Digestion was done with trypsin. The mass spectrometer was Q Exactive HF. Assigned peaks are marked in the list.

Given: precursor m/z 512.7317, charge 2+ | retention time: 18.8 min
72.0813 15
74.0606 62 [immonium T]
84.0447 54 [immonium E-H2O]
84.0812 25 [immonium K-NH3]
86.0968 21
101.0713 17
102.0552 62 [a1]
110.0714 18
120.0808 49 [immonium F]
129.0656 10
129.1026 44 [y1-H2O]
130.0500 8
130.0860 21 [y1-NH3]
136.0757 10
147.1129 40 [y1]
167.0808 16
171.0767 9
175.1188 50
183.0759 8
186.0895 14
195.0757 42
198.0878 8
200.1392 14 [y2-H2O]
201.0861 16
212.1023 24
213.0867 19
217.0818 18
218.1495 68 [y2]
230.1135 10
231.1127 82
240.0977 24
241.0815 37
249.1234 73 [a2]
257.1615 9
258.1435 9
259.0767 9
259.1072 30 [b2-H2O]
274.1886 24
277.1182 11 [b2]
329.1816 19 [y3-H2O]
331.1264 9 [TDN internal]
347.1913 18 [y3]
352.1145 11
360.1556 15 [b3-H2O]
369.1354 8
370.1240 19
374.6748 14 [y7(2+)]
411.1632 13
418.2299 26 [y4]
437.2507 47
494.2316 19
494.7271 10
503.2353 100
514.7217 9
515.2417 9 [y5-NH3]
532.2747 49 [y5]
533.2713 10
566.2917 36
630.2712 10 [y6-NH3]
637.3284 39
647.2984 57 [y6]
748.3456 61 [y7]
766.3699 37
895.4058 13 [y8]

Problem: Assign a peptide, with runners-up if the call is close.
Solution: EFTDNAEAK
Probability: 0.99

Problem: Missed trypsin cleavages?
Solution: No missed sites.